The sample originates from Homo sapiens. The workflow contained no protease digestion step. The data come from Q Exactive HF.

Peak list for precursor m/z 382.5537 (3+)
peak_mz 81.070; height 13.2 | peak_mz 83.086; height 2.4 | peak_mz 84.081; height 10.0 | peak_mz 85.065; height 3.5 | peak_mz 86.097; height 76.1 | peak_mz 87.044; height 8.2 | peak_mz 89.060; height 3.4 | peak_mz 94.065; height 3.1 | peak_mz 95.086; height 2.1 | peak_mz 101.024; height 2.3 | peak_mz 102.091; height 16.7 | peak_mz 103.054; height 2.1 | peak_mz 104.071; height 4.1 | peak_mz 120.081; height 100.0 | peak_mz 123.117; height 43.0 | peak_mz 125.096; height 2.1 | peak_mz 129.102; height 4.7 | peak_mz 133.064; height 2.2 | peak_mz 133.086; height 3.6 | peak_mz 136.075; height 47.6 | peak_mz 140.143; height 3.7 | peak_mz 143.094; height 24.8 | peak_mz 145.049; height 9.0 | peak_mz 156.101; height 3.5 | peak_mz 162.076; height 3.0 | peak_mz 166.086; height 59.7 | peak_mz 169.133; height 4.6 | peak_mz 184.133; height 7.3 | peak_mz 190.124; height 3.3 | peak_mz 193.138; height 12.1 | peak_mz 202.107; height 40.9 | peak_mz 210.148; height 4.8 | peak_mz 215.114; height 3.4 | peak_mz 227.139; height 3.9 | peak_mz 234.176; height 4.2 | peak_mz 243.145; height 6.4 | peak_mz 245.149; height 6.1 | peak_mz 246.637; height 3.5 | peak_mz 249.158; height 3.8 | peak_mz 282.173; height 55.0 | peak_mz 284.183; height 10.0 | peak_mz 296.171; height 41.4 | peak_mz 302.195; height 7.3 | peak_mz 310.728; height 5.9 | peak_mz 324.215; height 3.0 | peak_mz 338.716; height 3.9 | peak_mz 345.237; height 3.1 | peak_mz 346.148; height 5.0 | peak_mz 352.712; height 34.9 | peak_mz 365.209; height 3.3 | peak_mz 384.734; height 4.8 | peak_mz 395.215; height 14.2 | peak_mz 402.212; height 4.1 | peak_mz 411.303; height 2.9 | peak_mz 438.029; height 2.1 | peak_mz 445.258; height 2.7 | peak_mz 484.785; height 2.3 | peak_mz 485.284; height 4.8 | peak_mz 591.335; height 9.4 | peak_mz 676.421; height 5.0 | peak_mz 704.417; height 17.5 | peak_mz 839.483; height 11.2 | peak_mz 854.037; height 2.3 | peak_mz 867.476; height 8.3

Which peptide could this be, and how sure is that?
RTHPVLYLF
Confidence in the match: near certain

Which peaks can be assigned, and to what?
F immonium 120.08
L/I immonium 86.10
y1 166.09
Y immonium 136.08
b5++ 296.17
b6++ 352.71
b6 704.42
b3 395.22
a7 839.48
b5 591.34
b7 867.48
a6 676.42
b4++ 246.64

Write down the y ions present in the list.
y1.

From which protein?
Sulfotransferase 1A1 (SULT1A1, P50225), residues 184 to 192; the same sequence is also encoded elsewhere (other genes: 2).

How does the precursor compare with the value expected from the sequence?
Expected m/z 382.5537; deviation 0.0 ppm.

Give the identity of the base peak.
The ion at m/z 120.081 is F immonium, corresponding to the immonium ion of phenylalanine.